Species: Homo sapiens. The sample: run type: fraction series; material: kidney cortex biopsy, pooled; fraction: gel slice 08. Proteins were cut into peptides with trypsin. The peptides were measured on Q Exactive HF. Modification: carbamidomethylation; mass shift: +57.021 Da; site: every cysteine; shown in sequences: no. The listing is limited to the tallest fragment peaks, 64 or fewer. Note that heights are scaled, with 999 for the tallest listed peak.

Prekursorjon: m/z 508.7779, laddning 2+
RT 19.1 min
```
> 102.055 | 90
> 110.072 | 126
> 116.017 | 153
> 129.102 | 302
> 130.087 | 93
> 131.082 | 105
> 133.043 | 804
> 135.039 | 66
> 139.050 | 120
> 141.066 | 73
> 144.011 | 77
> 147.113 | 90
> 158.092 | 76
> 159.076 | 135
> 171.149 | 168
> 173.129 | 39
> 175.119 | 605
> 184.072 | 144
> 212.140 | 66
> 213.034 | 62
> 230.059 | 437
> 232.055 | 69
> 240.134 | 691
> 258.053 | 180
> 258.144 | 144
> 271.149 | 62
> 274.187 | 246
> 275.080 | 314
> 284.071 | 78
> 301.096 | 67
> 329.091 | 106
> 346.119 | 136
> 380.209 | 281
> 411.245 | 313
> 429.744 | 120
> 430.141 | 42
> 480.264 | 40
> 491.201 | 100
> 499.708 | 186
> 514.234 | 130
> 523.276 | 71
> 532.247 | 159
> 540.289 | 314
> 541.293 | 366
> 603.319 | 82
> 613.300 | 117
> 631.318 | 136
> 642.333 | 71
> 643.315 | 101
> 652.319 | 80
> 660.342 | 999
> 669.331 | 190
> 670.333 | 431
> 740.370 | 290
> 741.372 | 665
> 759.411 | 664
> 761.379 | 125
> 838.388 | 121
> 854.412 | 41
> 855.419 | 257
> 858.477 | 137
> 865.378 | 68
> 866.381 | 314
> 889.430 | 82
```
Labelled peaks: 129.102 y1-18, 130.087 y1-17, 131.082 a2, 141.066 b2-18, 147.113 y1, 159.076 b2, 240.134 b3-18, 258.144 b3, 271.149 int(GGR), 380.209 y7^2+, 429.744 y8^2+, 480.264 y9^2+, 603.319 y5, 642.333 y6-18, 643.315 y6-17, 660.342 y6, 759.411 y7, 858.477 y8
Suggested sequence: GTVVGGRQDK
Match confidence: high, 99%
Lower-ranked matches: n/a
Mods: none | Chemical formula: C41H73N15O15 | Precursor mass error: +0.2 ppm | Cleavages seen: 6 of 9 | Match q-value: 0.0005 | Protein: E3 UFM1-protein ligase 1 (UFL1, O94874) | Residues: 232-241 | Observed mass: 1015.541 Da
Likely interfering peptide: CNAEEHVR, charge 2, m/z 507.73; its peaks: 175.119 y1, 274.187 y2, 275.080 b2, 346.119 b3, 411.245 y3, 540.289 y4, 669.331 y5, 740.370 y6, 854.412 y7